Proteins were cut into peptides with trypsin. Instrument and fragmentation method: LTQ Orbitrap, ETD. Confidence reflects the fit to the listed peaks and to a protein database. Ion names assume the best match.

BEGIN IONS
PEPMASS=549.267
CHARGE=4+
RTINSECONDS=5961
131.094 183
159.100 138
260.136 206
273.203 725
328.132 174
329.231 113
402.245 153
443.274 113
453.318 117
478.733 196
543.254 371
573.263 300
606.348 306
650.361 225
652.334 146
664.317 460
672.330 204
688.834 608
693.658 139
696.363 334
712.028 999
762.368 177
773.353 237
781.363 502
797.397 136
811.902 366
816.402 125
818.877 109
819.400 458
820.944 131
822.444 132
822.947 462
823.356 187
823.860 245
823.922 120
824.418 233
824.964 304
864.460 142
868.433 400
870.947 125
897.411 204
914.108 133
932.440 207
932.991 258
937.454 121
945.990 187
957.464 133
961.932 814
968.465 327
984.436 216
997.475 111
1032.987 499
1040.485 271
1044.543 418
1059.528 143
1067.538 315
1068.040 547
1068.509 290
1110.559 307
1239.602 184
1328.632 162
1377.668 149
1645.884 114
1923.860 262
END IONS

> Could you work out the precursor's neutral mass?
The m/z less the proton mass (1.00728), all multiplied by 4, is 2193.039 Da.

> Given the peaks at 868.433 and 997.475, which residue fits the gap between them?
The step is 129.042; glutamate (E) has residue mass 129.043 and matches it.

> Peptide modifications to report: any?
Yes, namely oxidation on M6.

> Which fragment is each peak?
961.932 → z16²⁺
273.203 → c2
688.834 → c11²⁺
1032.987 → c17²⁺
664.317 → z11²⁺
819.400 → z7
868.433 → c7
543.254 → z9²⁺
811.902 → c13²⁺
968.465 → c16²⁺
1110.559 → c9
573.263 → z5
1923.860 → z16+H
773.353 → z13²⁺
650.361 → c5
260.136 → z2
897.411 → z15²⁺
672.330 → z6
478.733 → z8²⁺
1239.602 → c10
131.094 → z1
762.368 → c12²⁺
1328.632 → z11+H
402.245 → c3
693.658 → z17³⁺
797.397 → c6
957.464 → z8+H
997.475 → c8

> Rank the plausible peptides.
VREFTM[Oxidation]AEIEHFVDPTEK - 99%

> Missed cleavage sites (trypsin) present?
The count is 1, after R2.